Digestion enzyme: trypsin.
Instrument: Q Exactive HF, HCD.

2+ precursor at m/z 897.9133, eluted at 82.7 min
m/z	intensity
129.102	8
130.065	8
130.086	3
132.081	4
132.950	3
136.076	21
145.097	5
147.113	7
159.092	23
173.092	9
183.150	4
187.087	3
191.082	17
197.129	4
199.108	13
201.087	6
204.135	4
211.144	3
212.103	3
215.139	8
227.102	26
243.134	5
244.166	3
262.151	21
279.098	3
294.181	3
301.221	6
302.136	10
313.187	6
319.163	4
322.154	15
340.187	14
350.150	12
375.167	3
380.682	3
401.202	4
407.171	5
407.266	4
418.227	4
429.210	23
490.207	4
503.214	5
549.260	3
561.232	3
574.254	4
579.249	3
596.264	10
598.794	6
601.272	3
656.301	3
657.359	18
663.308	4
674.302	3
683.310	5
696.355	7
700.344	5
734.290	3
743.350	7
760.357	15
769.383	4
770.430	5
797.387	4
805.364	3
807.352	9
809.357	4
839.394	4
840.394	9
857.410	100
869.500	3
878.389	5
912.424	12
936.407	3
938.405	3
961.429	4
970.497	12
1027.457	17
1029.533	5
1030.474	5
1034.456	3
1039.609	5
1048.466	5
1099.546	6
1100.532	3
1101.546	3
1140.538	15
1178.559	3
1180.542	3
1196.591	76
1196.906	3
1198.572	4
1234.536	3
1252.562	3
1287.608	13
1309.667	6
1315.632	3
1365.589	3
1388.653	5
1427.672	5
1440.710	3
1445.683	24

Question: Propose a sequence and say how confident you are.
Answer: YWGTFLDSESSDLFK (99%)

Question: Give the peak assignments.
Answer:
mz,ion
129.102,y1-H2O
130.086,y1-NH3
136.076,imm(Y)
147.113,y1
159.092,imm(W)
294.181,y2
322.154,a2
350.150,b2
407.171,b3
407.266,y3
490.207,b4-H2O
696.355,y6
912.424,y8
1027.457,y9
1140.538,y10
1287.608,y11
1388.653,y12
1427.672,y13-H2O
1445.683,y13

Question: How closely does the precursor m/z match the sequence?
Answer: The m/z should be 897.9147 in theory, so the error is -1.6 ppm.

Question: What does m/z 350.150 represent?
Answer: m/z 350.150 is identified as b2, representing the first 2 residues (YW), charge 1+.

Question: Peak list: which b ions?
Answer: b2 and b3.